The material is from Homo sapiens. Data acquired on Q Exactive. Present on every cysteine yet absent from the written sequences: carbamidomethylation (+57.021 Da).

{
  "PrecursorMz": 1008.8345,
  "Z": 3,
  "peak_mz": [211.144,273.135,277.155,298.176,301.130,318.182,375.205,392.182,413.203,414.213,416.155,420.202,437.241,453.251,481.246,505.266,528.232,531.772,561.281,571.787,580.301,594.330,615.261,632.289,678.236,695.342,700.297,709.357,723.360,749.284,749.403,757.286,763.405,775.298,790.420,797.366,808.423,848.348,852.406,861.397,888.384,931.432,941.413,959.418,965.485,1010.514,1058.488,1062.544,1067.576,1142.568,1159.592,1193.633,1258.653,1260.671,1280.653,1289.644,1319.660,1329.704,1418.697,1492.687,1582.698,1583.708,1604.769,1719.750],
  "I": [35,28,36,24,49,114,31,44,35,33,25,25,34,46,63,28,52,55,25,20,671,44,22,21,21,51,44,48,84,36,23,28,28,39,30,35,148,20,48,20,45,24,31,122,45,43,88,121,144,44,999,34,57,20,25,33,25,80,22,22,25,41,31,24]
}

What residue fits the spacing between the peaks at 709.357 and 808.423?
The two peaks differ by 99.066; this matches valine (V), residue mass 99.068.

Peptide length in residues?
The peptide has 27 residues.

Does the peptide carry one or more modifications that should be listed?
No, none.

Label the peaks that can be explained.
y3 (420.202), y6 (723.360), y7 (852.406), y8 (965.485), y9 (1062.544), y9 2+ (531.772), y10 (1159.592), y10 2+ (580.301), y11 (1258.653), y12 (1329.704), b3 (318.182), b4 (481.246), b5 (594.330), b6 (709.357), b7 (808.423), b14 (1582.698), y10-NH3 (1142.568), y10-NH3 2+ (571.787), b7-H2O (790.420), a4 (453.251), internal PI (211.144), internal IY (277.155), internal PIS (298.176), internal YLD (392.182), internal PISD (413.203), internal PPLE (437.241), internal IYLD (505.266), internal PISDD (528.232), internal PISDDS (615.261), b14 isotope (1583.708)

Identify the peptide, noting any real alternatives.
1. GFIYLDVPISDDSCIAVPPLEGFVMNR, 99%

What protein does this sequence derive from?
Protein FAM91A1 (FAM91A1, Q658Y4), residues 219 to 245.

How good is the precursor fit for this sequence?
We calculate m/z 1008.8330, so the error is +1.5 ppm.

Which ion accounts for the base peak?
m/z 1159.592: y10, the last 10 residues (PPLEGFVMNR), charge 1+.

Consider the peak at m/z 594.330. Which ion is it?
m/z 594.330 represents b5, namely the first 5 residues (GFIYL), charge 1+.